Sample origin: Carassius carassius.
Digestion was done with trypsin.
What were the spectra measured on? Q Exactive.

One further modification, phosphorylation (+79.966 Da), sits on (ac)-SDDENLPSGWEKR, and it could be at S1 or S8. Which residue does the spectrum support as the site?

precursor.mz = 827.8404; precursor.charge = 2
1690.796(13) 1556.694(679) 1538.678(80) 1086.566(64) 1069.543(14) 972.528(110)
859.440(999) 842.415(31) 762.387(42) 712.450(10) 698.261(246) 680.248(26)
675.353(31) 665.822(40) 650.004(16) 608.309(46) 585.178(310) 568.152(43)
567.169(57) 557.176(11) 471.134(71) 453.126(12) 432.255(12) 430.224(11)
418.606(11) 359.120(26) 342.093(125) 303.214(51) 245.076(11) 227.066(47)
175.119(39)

It is S1, and not S8, that fits y7 at 859.440, y8 at 972.528 and y9 at 1086.566. Modified at S1: (ac)-S(ph)DDENLPSGWEKR.

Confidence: 99%
What each peak is:
| m/z | ion |
|---|---|
| 175.119 | y1 |
| 227.066 | b2-H3PO4 |
| 245.076 | int DE |
| 303.214 | y2 |
| 342.093 | b3-H3PO4 |
| 359.120 | int DEN |
| 430.224 | y7++ |
| 432.255 | y3 |
| 471.134 | b4-H3PO4 |
| 585.178 | b5-H3PO4 |
| 608.309 | y10++ |
| 665.822 | y11++ |
| 675.353 | y5 |
| 698.261 | b6-H3PO4 |
| 762.387 | y6 |
| 842.415 | y7-NH3 |
| 859.440 | y7 |
| 972.528 | y8 |
| 1069.543 | y9-NH3 |
| 1086.566 | y9 |